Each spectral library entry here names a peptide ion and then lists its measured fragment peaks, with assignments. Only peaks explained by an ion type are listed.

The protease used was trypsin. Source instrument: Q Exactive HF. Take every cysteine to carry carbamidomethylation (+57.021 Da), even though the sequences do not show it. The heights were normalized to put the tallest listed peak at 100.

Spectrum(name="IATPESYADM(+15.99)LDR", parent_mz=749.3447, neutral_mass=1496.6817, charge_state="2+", productMz=[157.133,171.113,173.092,175.119,185.128,199.107,227.102,286.175,574.764,606.762,899.391,922.424,986.425,1115.465,1148.518,1212.518], h=[31,15,6,100,67,27,31,11,12,60,10,19,63,13,28,43], ann=["a2","internal TP-CO","internal AT","y1","b2","internal TP","internal PE","b3","y10-CH4SO 2+","y10 2+","y7","y8-CH4SO","y8","y9","y10-CH4SO","y10"])
Match confidence: 99%